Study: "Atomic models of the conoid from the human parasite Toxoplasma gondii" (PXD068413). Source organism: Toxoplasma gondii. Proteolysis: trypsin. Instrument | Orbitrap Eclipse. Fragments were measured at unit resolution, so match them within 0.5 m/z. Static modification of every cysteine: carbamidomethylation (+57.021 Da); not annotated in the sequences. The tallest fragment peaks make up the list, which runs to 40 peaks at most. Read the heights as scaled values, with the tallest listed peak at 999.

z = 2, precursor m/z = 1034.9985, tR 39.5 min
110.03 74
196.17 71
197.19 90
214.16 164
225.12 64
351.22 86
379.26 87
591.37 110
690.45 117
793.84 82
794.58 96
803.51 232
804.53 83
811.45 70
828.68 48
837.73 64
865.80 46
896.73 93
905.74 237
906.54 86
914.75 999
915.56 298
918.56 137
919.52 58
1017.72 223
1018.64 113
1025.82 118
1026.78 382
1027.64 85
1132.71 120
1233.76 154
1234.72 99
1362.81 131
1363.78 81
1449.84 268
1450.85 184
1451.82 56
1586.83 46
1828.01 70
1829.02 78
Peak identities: 914.75 is y18²⁺, 1449.84 is y14, 905.74 is y18-H2O²⁺, 803.51 is y8, 1017.72 is y10, 1450.85 is y14+i, 214.16 is a2, 1233.76 is y12, 918.56 is y9, 1362.81 is y13, 1132.71 is y11, 690.45 is y7 or b7-NH3, 1018.64 is y10+i, 591.37 is y6, 1234.72 is y12+i, 379.26 is b4-NH3, 804.53 is y8+i, 793.84 is y15²⁺, 1363.78 is y13+i, 1829.02 is y18+i, 110.03 is imm(H), 1828.01 is y18, 225.12 is b2-NH3, 837.73 is y16²⁺, 828.68 is y16-H2O²⁺, 1586.83 is y15
Best match: QIPGSHSETDVDIVNASGSR (very strong, 99%)
Modified residues: none; Chemical formula: C84H137N27O34; Theoretical neutral mass: 2067.9821 Da; Precursor error: +0.2 ppm; Matched intensity: 71%; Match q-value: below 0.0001; Protein match: Uncharacterized protein (TGME49_234270, S8GEH3); Protein positions: 484-503; Order not shown by the fragments: Q1-I2, P3-G4, I13-V14, N15-R20